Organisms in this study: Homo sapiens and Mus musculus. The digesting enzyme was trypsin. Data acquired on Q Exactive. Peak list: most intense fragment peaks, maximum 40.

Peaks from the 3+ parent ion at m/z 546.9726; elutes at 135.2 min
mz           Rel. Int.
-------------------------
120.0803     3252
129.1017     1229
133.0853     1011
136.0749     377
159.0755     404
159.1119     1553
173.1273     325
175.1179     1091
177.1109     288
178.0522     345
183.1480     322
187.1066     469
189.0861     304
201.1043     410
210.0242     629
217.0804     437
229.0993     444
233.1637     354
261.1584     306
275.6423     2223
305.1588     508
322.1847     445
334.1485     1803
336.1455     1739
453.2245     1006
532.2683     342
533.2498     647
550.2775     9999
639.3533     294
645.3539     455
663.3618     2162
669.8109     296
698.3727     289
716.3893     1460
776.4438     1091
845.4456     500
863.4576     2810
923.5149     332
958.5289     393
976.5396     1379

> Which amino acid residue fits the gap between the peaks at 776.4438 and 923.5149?
Gap: 147.0711 | Match: phenylalanine (F) | Residue mass: 147.0684

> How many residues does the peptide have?
The peptide is 15 residues long.

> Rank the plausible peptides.
TGSGKTIAFLLPMFR (confidence 99%)

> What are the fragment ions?
immonium F = 120.08; b2 = 159.08; y1 = 175.12; int(PM-CO) = 201.10; int(PM) = 229.10; int(FL-CO) = 233.16; int(FL) = 261.16; y4++ = 275.64; y2-NH3 = 305.16; y2 = 322.18; y3 = 453.22; b6 = 532.27; y4-NH3 = 533.25; y4 = 550.28; b7 = 645.35; y5 = 663.36; b8-H2O = 698.37; b8 = 716.39; y6 = 776.44; b9-H2O = 845.45; b9 = 863.46; y7 = 923.51; b10-H2O = 958.53; b10 = 976.54

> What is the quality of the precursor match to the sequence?
m/z (calc) = 546.9727; error = -0.2 ppm.

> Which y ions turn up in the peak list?
y1, y2, y3, y4, y5, y6 and y7.

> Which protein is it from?
Probable ATP-dependent RNA helicase DDX46 (DDX46, Q7L014, Homo sapiens), residues 418 to 432 (other genes whose proteins hold it: 1).